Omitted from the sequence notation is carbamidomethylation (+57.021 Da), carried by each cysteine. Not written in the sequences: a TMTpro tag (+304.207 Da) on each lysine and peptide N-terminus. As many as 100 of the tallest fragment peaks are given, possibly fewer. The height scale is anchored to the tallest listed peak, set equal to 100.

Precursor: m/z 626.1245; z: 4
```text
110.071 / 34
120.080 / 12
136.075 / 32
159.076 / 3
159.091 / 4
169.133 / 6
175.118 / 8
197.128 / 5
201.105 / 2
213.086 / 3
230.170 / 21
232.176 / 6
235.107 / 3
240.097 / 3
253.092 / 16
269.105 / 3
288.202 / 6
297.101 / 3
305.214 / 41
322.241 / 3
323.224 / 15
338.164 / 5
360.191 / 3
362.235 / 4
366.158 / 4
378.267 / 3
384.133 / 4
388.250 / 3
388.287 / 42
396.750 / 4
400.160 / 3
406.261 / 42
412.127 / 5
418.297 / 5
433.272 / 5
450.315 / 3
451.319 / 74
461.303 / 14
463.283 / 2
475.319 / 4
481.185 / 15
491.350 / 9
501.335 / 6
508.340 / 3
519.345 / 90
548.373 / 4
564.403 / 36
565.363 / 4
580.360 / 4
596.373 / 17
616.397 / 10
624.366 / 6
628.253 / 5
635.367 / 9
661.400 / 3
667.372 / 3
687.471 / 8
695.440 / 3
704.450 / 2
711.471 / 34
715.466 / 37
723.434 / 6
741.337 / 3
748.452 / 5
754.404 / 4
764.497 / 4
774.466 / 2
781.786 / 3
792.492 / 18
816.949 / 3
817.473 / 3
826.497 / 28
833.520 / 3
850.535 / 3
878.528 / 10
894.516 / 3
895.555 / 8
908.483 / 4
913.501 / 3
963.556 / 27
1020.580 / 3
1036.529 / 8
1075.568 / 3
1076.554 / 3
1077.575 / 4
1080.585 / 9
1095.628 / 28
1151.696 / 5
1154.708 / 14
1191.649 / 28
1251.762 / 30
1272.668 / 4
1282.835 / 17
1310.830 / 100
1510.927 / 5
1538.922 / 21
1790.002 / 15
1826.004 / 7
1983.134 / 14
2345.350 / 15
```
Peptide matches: {"TIPVYKPMHDFLK": "99%"}
Formula: C100[13C]21H192N20[15N]6O27S
Error: -0.3 ppm
Matched intensity: 68%
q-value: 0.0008
Protein: Surfeit locus protein 4 (Surf4, Q64310)
Protein positions: 224-236
Taxon: Mus musculus
Precursor neutral mass: 2500.469 Da
Residues the ladder does not order: none
Fragment annotation: Imm-H = 110.071, Imm-F = 120.080, Imm-Y = 136.075, int PV-28 = 169.133, int PV = 197.128, int HD = 253.092, int MH = 269.105, tag ion = 305.214, int PVY = 360.191, int PMH = 366.158, a1 = 378.267, int MHD = 384.133, int HDF = 400.160, b1 = 406.261, y1 = 451.319, int PMHD = 481.185, a2 = 491.350, b2-18 = 501.335, b2 = 519.345, y2 = 564.403, int YK = 596.373, b3 = 616.397, int PMHDF = 628.253, int KPM = 661.400, a4 = 687.471, b7-18^2+ = 695.440, b7^2+ = 704.450, y3 = 711.471, b4 = 715.466, int PMHDFL = 741.337, int PVYK = 792.492, y4 = 826.497, a5 = 850.535, b5 = 878.528, y5 = 963.556, int PVYKPM = 1020.580, y6-17 = 1077.575, y7 = 1191.649, a6 = 1282.835, b6 = 1310.830, a8 = 1510.927, b8 = 1538.922, y11 = 1983.134

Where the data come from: In terms of species, the sample is from Mus musculus. Conditions of this sample: material: chondrocytes; extract: total protein (unenriched); fraction: 10. The peptides result from digestion with trypsin. The measurements were made on Orbitrap Fusion Lumos.